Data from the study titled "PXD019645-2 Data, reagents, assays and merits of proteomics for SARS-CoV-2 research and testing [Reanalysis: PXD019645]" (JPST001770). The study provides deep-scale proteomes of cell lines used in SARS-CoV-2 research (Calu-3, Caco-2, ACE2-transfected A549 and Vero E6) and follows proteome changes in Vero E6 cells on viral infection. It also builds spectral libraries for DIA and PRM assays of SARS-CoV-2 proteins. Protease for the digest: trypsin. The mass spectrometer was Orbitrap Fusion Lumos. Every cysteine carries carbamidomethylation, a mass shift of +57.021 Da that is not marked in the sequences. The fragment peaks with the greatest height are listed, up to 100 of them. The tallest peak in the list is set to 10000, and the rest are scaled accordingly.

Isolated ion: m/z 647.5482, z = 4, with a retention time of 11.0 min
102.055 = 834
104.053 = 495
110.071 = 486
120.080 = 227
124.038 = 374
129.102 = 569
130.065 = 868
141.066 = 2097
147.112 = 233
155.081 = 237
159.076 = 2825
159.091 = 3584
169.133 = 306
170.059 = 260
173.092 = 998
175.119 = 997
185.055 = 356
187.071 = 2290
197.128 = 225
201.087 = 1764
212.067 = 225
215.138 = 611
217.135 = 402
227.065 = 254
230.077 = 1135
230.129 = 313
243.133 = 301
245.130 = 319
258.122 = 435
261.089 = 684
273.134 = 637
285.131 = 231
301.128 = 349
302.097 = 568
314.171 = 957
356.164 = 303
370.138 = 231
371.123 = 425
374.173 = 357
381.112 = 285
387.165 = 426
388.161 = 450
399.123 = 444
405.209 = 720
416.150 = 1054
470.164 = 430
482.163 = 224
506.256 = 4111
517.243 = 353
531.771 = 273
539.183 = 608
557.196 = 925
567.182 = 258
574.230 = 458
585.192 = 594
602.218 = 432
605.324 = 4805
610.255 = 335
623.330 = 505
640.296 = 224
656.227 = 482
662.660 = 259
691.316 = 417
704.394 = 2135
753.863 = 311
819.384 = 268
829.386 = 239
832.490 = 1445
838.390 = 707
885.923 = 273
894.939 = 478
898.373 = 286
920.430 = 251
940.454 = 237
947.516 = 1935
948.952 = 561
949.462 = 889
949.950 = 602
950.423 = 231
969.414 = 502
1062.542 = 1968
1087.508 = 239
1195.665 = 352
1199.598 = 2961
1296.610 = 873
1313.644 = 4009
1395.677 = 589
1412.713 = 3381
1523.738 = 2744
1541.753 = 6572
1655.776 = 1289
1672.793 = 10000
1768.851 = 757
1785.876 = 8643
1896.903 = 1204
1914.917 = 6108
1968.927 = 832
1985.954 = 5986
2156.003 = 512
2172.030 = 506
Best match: GEDNWAELMEVNHDDKVVTTER 99%
Modifications: none
Chemical formula: C108H167N31O41S
Theoretical neutral mass: 2586.1656 Da
Explained intensity: 84%
Cleavages seen: 19 of 21
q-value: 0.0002
Peak assignments:
y14 1672.793
y15 1785.876
y13 1541.753
y16 1914.917
y17 1985.954
y5 605.324
y4 506.256
y11 1313.644
immonium W 159.091
y12 1412.713
y10 1199.598
a2 159.076
y13-H2O 1523.738
b2 187.071
y6 704.394
y9 1062.542
y8 947.516
internal AE 201.087
y7 832.490
y14-NH3 1655.776
y16-H2O 1896.903
internal DN 230.077
internal AE-CO 173.092
y1 175.119
internal AEL 314.171
y16-H2O 2+ M+1 949.462
y11-NH3 1296.610
immonium E 102.055
y17-NH3 1968.927
y15-NH3 1768.851
y3 405.209
internal ME 261.089
internal NW-CO 273.134
internal EL-CO 215.138
b5-NH3 585.192
y12-NH3 1395.677
b3 302.097
y16-H2O 2+ 948.952
y18 2172.030
immonium M 104.053
immonium H 110.071
b6-NH3 656.227
internal WA 258.122
b5 602.218
internal WAE 387.165
internal LM-CO 217.135
internal ELM 374.173
internal NW 301.128
internal LM 245.130
internal WA-CO 230.129
internal ELM-H2O 356.164
internal EL 243.133
y9 2+ 531.771
y17 3+ 662.660
internal NHDD 482.163